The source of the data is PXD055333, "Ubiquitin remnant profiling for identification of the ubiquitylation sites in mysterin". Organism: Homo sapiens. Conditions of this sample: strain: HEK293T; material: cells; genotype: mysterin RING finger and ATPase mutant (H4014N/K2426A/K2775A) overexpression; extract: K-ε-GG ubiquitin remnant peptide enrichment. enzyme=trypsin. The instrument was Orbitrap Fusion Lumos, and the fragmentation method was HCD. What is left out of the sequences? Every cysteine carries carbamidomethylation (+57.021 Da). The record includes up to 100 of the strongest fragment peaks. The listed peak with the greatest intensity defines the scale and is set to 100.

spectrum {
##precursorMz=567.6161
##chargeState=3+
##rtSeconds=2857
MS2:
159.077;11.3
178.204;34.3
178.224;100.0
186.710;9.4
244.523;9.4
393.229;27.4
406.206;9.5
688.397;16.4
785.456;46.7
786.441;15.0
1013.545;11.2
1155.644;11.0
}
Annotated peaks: 688.397 (y5+); 785.456 (y6+ +P); 393.229 (y6++); 1013.545 (y8+ +DL); 1155.644 (y10+ +AA); 159.077 (b2+ +SA)
Proposed peptide: SAEEEAADLPTK(gg)PTK, probability 80%; or SAEEEAADLPTKPTK(gg), probability 10%
Too few site-determining ions to place the modification firmly.
Organism: Homo sapiens